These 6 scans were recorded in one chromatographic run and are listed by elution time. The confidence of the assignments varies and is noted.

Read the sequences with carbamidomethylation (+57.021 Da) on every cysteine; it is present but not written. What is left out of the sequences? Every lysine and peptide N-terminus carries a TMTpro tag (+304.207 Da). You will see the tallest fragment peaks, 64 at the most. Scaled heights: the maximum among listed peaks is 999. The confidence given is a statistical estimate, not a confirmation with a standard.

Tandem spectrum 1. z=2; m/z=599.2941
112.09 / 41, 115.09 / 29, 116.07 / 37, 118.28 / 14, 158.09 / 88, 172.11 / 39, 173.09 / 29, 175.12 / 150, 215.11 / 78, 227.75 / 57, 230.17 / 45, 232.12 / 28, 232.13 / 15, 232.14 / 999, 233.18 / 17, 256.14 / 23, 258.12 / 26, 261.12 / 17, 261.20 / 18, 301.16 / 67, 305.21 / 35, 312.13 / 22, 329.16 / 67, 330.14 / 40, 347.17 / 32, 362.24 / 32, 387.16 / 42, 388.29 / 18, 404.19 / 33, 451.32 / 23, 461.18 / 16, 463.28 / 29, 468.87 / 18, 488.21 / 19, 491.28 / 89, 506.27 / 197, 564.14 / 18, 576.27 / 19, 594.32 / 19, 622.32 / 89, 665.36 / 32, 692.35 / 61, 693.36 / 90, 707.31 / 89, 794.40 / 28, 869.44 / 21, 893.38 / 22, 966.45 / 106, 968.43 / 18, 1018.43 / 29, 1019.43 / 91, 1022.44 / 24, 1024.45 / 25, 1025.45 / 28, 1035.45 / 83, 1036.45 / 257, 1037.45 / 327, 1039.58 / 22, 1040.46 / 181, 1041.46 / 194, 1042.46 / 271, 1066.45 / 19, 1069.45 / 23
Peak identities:
175.12 → y1 +R
232.14 → y2 +G
347.17 → y3 +N[Deamidated]
404.19 → y4 +G
576.27 → y6 +AT
707.31 → y7 +M
362.24 → b1 +G
491.28 → b2 +E
622.32 → b3 +M
693.36 → b4 +A
794.40 → b5 +T
966.45 → b7 +GN[Deamidated]
158.09 → y1-NH3
215.11 → y2-NH3
329.16 → y3-H2O
330.14 → y3-NH3
387.16 → y4-NH3
488.21 → y5-NH3
463.28 → a2
594.32 → a3
665.36 → a4
173.09 → internal AT
112.09 → Imm-R-NH3
305.21 → cleaved tag
Peptide call: GEMATGN[Deamidated]GR
Posterior probability: 99%
Modified residues: deamidation on N7
Calculated mass: 1196.5780 Da
Bond coverage: 8 of 8
Taxon: Homo sapiens

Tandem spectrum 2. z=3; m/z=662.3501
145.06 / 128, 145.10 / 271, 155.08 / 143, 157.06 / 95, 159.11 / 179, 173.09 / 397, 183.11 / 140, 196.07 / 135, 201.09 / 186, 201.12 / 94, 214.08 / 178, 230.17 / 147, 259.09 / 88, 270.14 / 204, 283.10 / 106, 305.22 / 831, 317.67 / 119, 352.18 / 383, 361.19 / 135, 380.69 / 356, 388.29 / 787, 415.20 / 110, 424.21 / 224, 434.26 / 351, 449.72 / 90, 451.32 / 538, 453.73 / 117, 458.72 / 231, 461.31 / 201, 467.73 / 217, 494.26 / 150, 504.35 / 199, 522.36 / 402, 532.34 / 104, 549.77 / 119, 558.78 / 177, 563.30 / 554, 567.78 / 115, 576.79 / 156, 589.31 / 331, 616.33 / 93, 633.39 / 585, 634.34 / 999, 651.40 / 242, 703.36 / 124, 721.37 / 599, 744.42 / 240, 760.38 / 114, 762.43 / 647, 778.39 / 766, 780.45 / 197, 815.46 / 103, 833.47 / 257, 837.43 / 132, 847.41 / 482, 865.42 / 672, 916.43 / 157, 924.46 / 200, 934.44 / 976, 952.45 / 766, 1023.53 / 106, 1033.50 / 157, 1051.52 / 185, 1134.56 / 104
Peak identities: none
Peptide call: no reliable match

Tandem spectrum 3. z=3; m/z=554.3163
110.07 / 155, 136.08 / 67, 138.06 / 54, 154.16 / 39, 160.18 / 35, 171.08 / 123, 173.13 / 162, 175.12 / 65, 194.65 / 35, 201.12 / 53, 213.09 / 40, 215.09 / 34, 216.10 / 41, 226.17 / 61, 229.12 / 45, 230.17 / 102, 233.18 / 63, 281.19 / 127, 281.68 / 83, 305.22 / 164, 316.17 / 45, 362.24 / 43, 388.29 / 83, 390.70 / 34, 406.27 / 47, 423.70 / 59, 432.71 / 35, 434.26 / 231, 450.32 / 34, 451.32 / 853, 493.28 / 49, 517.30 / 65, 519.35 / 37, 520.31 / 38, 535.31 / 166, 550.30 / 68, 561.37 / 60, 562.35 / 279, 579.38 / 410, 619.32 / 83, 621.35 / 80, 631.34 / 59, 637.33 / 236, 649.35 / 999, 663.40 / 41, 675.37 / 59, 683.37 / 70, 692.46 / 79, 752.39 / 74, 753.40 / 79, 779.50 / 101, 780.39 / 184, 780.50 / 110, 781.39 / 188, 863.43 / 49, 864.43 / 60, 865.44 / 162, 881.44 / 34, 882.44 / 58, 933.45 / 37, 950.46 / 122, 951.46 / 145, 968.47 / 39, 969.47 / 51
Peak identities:
451.32 → y1 +K
226.17 → y1^2
579.38 → y2 +Q
692.46 → y3 +L
779.50 → y4 +S
434.26 → b1 +E
535.31 → b2 +T
649.35 → b3 +N
780.39 → b4 +M
881.44 → b5 +T
968.47 → b6 +S
561.37 → y2-H2O
562.35 → y2-NH3
281.68 → y2-NH3^2
517.30 → b2-H2O
631.34 → b3-H2O
863.43 → b5-H2O
950.46 → b6-H2O
406.27 → a1
621.35 → a3
752.39 → a4
173.13 → internal SL-CO
201.12 → internal SL
216.10 → internal TN
305.22 → cleaved tag
753.40 → a4 M+1
780.50 → y4 M+1
781.39 → b4 M+1
864.43 → b5-H2O M+1
882.44 → b5 M+1
951.46 → b6-H2O M+1
969.47 → b6 M+1
Peptide call: ETNMTSLQK with an M+1 precursor
Posterior probability: 99%
Modified residues: only the fixed ones
Calculated mass: 1658.9159 Da
Bond coverage: 8 of 8
Taxon: Homo sapiens

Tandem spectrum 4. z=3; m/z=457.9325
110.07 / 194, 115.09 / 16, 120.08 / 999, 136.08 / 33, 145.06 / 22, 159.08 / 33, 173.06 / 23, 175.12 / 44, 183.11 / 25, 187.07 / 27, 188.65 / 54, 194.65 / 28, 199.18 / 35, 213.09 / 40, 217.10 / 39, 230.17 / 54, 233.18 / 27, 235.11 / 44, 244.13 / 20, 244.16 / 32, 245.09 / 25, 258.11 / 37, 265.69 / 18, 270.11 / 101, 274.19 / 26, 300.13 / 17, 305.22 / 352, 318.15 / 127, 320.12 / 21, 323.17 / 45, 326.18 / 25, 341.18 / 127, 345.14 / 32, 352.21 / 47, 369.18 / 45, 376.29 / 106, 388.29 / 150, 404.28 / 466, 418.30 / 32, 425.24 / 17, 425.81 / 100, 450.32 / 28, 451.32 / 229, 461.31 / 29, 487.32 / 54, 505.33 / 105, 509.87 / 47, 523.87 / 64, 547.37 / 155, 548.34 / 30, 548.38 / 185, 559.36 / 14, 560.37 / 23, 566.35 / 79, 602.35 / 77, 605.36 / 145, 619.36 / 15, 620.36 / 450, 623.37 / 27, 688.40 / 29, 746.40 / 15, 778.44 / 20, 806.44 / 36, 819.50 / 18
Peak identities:
451.32 → y1 +K
548.34 → y2 +D[Dehydrated]
605.36 → y3 +G
404.28 → b1 +V
505.33 → b2 +T
620.36 → b3 +D
487.32 → b2-H2O
602.35 → b3-H2O
806.44 → b5-H2O
376.29 → a1
320.12 → internal DFG
120.08 → Imm-F
305.22 → cleaved tag
Peptide call: VTDFGD[Dehydrated]K
Posterior probability: 25%
Competing matches: VTD[Dehydrated]FGDK, 10%; VT[Dehydrated]DFGDK, 5%

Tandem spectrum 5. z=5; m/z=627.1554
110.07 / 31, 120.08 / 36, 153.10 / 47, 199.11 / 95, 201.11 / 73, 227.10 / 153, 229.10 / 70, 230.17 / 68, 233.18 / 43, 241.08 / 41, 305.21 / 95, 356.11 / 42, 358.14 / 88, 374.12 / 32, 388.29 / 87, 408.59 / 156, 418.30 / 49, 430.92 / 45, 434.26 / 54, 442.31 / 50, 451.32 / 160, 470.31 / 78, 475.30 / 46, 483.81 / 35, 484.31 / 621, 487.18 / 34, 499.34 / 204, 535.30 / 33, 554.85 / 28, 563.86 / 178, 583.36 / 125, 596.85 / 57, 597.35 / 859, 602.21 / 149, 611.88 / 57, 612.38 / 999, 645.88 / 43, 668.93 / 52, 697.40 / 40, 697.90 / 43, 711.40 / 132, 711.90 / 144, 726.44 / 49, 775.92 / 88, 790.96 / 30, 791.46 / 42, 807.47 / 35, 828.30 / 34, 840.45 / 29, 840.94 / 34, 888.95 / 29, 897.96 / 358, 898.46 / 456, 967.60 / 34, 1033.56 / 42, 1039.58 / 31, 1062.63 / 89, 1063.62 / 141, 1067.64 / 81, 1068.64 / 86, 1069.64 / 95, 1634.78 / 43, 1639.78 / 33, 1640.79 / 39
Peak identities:
451.32 → y1 +K
442.31 → y2^2 +K
499.34 → y3^2 +N
563.86 → y4^2 +E
612.38 → y5^2 +P
408.59 → y5^3
668.93 → y6^2 +L
726.44 → y7^2 +D
790.96 → y8^2 +E
434.26 → b1 +E
535.30 → b2 +T
967.60 → b3 +K
484.31 → b3^2
597.35 → b5^2 +PE
645.88 → b6^2 +P
711.40 → b7^2 +M
775.92 → b8^2 +E
840.45 → b9^2 +E
897.96 → b10^2 +D
554.85 → y4-H2O^2
475.30 → b3-H2O^2
888.95 → b10-H2O^2
199.11 → internal PE-CO
201.11 → internal PM-CO
227.10 → internal PE
229.10 → internal PM
356.11 → internal EED-H2O
358.14 → internal EPM
374.12 → internal EED
487.18 → internal EPME
602.21 → internal PMEED
305.21 → cleaved tag
711.90 → b7^2 M+1
791.46 → y8^2 M+1
840.94 → b9^2 M+1
898.46 → b10^2 M+1
Peptide call: ETKPEPMEEDLPENKK with an M+1 precursor
Posterior probability: 99%
Modified residues: only the fixed ones
Calculated mass: 3129.7374 Da
Bond coverage: 14 of 15
Taxon: Homo sapiens

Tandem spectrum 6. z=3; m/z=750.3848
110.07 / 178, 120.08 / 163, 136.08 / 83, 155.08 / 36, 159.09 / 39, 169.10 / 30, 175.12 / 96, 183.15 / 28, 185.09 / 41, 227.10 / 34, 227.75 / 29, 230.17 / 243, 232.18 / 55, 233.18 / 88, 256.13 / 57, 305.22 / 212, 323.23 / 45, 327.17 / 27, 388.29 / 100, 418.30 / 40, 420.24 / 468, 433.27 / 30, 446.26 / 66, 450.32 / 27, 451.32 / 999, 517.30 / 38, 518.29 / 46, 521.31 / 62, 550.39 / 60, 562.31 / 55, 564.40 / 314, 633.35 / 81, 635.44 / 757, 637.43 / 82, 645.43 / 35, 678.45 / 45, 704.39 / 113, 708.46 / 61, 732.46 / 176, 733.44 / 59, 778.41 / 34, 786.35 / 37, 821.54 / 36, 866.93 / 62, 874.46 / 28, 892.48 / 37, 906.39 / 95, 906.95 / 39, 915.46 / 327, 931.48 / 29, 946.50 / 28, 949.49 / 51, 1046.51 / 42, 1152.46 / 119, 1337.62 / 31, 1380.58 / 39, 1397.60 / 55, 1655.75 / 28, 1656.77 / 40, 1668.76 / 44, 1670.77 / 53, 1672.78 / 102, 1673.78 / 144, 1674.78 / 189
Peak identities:
451.32 → y1 +K
678.45 → y3 +LN
1337.62 → y8
866.93 → y12^2
915.46 → y13^2 +P
420.24 → b1 +D
517.30 → b2 +P
906.95 → y13-NH3^2
120.08 → Imm-F
305.22 → cleaved tag
Peptide call: DPPANLFEDMDLNK, carrying a sodium ion in place of a proton (+21.982 Da) at an undetermined site
Posterior probability: 35%

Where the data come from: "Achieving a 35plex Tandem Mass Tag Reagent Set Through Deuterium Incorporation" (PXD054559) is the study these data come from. The sample analysed here came from Homo sapiens. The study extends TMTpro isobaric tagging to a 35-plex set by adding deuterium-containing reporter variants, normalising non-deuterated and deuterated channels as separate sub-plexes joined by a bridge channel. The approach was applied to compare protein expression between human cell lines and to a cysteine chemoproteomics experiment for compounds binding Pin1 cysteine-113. Experimental condition: material: cells. Proteolysis: trypsin. For these spectra the fragmentation method was HCD.